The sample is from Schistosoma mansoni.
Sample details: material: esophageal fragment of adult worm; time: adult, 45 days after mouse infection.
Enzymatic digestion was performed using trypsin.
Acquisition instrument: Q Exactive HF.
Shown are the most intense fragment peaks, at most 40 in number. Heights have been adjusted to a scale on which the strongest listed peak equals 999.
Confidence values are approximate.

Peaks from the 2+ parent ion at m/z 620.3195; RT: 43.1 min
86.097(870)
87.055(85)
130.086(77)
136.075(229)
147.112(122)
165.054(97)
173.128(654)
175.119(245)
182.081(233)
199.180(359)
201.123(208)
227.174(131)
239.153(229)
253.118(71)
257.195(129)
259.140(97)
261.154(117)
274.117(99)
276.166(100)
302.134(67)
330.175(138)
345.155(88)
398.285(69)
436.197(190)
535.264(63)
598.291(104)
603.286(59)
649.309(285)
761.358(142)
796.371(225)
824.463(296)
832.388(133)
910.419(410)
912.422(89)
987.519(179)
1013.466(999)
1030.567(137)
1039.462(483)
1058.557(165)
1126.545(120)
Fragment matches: 182.081 (y1 +Y); 253.118 (y2 +A); 912.422 (y7); 1013.466 (y8 +T); 1126.545 (y9 +L); 227.174 (b2 +LL); 824.463 (b7); 987.519 (b8 +Y); 1058.557 (b9 +A); 199.180 (a2); 1030.567 (a9); 86.097 (immonium L/I); 136.075 (immonium Y)
Rank 1: LLTQRPDYAY
Confidence in the match: high
PTMs: none; Chemical formula: C57H86N14O17; Calculated monoisotopic mass: 1238.6295 Da; Observed mass: 1238.624 Da